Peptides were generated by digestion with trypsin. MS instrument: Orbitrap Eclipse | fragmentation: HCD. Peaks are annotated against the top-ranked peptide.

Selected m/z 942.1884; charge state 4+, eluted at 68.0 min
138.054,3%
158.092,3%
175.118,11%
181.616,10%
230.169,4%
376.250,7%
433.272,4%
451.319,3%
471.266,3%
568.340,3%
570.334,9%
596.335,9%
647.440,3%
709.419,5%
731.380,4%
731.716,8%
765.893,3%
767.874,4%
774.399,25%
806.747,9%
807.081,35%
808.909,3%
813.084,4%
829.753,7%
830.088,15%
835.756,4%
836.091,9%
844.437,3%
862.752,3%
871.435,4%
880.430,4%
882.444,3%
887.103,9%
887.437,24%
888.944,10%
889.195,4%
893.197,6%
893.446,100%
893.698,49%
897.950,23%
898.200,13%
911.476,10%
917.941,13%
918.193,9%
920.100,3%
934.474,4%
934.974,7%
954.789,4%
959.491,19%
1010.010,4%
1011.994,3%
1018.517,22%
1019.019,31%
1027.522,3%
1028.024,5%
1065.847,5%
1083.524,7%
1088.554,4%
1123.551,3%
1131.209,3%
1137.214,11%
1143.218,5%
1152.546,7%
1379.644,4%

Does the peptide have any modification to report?
Reportable modification: yes; a TMTpro tag on the N-terminus, phosphorylation on S9 and phosphorylation on S18.

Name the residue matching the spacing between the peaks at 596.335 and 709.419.
They sit 113.084 apart, and that matches leucine or isoleucine (L/I) (residue mass 113.084).

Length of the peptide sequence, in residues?
Residues: 32.

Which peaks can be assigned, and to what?
158.092 = y1-NH3, 175.118 = y1, 376.250 = b1, 433.272 = b2, 471.266 = y5, 568.340 = a3, 570.334 = y6, 596.335 = b3, 709.419 = b4, 765.893 = y14-NH3^2, 767.874 = b12-H3PO4^2, 774.399 = y14^2, 808.909 = y15-H3PO4^2, 880.430 = b15-H3PO4^2, 911.476 = b6, 934.474 = y18-H3PO4^2, 934.974 = y18-H3PO4^2 iso1, 959.491 = y9, 1018.517 = y20-H3PO4^2, 1019.019 = y20-H3PO4^2 iso1, 1083.524 = b8, 1152.546 = b9-H3PO4

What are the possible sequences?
{"[TMTpro]-AGYLSDGDS[Phospho]PERPAGPPS[Phospho]PTSFRPYEVGPAAR": 0.95}

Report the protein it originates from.
Rho GTPase-activating protein SYDE1 (SYDE1, Q6ZW31), residues 227 to 258.